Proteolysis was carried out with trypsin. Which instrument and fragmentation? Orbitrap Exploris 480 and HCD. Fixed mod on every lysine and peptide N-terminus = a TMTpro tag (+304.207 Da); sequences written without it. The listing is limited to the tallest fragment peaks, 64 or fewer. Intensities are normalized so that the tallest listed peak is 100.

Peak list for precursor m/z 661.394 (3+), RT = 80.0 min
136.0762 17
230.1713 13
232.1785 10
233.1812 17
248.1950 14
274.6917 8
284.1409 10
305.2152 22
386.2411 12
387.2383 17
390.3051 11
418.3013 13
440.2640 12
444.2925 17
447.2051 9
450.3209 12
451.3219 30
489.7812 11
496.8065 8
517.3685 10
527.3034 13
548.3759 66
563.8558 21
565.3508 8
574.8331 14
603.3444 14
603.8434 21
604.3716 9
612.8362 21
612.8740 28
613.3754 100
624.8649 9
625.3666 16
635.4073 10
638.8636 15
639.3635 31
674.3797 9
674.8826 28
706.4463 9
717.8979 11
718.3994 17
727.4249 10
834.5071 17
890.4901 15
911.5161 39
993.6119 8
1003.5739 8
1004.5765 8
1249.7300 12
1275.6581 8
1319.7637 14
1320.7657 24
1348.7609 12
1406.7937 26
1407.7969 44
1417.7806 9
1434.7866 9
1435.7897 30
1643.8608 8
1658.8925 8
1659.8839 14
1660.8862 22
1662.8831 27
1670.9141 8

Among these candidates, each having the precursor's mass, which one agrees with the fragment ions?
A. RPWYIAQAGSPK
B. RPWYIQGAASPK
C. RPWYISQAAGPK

Final answer: B, RPWYIQGAASPK.

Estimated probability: 90%
Identified fragments:
ion	m/z
immonium Y	136.0762
y2^2	274.6917
cleaved tag	305.2152
int. PWY	447.2051
y1	451.3219
y2	548.3759
b6^2	574.8331
b7^2	603.3444
b7^2 iso1	603.8434
y3	635.4073
b8^2	638.8636
b9^2	674.3797
y4	706.4463
b10^2	717.8979
b10^2 iso1	718.3994
b3-NH3	727.4249
y6	834.5071
b4-NH3	890.4901
b5-NH3	1003.5739
b5-NH3 iso1	1004.5765
y10-H2O	1406.7937
y10-H2O iso1	1407.7969
b10	1434.7866